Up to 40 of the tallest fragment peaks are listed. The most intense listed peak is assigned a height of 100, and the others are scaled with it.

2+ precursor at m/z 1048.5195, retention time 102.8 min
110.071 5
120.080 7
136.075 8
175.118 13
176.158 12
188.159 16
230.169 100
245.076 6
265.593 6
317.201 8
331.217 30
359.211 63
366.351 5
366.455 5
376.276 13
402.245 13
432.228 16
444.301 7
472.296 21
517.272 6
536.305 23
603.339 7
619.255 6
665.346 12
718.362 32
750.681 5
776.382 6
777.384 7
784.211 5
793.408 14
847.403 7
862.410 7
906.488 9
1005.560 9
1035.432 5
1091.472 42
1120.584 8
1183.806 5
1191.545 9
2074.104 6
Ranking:
1. [TMT6plex]-ELMDEEDVLQEC[Carbamidomethyl]K[TMT6plex]	secure
Formula: C82[13C]8H148N18[15N]2O32S2 | Calculated monoisotopic mass: 2095.0219 Da | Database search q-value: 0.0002 | Measured neutral mass: 2095.024 Da
Annotated peaks:
* 376.276 = y1+
* 536.305 = y2+
* 665.346 = y3+
* 793.408 = y4+
* 906.488 = y5+
* 1005.560 = y6+
* 1120.584 = y7+
* 359.211 = b1+
* 472.296 = b2+
* 603.339 = b3+
* 718.362 = b4+
* 847.403 = b5+
* 1091.472 = b7+
* 776.382 = y4-NH3+
* 331.217 = a1+
* 444.301 = a2+
* 245.076 = internal DE
* 230.169 = tag ion

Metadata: This sample is of Homo sapiens origin. Sample details: strain: KKU-100; material: biliary tract cancer cells; extract: whole proteome. The protein sample was treated with trypsin for digestion. The peptides were measured on Q Exactive.